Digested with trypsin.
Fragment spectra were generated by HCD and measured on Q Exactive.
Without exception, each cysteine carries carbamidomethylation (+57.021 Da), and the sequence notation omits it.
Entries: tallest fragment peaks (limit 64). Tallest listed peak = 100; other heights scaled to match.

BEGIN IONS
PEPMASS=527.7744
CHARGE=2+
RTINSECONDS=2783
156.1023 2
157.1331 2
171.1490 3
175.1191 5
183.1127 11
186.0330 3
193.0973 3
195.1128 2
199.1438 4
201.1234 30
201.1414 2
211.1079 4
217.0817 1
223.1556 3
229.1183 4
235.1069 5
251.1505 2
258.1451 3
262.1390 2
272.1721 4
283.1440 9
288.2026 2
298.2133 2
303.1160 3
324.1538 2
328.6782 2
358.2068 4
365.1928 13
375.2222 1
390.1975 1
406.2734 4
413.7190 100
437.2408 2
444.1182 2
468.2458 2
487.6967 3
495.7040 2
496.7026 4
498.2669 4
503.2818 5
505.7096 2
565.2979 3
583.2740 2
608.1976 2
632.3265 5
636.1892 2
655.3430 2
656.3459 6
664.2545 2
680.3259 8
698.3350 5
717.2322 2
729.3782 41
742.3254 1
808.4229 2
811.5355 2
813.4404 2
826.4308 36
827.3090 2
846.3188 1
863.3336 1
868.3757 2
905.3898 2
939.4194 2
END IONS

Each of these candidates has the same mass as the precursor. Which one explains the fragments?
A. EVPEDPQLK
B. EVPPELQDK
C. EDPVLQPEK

Best fit: B
Totals of matched b and y ions: 5 for A, 9 for B and 0 for C.

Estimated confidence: 0.99
Fragment ions:
- y(2), 262.1390
- y(3), 390.1975
- y(4), 503.2818
- y(5), 632.3265
- y(6), 729.3782
- y(6)++, 365.1928
- y(7), 826.4308
- y(7)++, 413.7190
- b(2), 229.1183
- y(7)-H2O, 808.4229
- b(2)-H2O, 211.1079
- a(2), 201.1234
- internal PP, 195.1128
- internal PPE, 324.1538
- internal PPEL, 437.2408
- internal PELQ, 468.2458
- internal PPELQ, 565.2979
- internal PELQD, 583.2740
- internal PPELQD, 680.3259